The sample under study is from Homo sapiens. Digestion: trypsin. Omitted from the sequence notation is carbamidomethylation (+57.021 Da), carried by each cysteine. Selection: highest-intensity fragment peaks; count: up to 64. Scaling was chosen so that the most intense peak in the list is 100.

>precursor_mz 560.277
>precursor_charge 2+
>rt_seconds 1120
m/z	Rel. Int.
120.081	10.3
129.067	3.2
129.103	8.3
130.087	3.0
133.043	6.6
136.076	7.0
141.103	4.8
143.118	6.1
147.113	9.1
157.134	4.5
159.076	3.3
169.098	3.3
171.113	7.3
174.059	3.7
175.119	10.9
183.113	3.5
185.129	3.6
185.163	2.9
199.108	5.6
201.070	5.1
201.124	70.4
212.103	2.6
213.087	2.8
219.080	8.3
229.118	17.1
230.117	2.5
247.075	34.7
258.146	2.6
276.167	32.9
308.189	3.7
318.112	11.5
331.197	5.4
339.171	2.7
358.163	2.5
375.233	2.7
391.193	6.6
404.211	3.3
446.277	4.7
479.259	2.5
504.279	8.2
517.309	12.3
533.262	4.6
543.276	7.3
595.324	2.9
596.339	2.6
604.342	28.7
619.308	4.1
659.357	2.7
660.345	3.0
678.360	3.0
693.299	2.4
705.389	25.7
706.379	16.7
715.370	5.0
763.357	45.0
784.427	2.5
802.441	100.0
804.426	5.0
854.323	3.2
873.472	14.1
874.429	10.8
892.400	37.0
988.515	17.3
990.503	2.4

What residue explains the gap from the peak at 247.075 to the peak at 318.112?
The separation is 71.037, consistent with alanine (A) at residue mass 71.037.

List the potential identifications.
MDAPTSAAVTR
Conf.: 0.99
Could also be: -

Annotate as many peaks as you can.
{"141.103": "int. AP-CO", "143.118": "int. AV-CO", "159.076": "int. SA", "169.098": "int. AP", "171.113": "int. AV", "175.119": "y1", "183.113": "int. VT-H2O", "199.108": "int. PT", "201.124": "int. VT", "219.080": "a2", "247.075": "b2", "276.167": "y2", "318.112": "b3", "375.233": "y3", "446.277": "y4", "517.309": "y5", "604.342": "y6", "705.389": "y7", "784.427": "y8-H2O", "802.441": "y8", "873.472": "y9", "988.515": "y10"}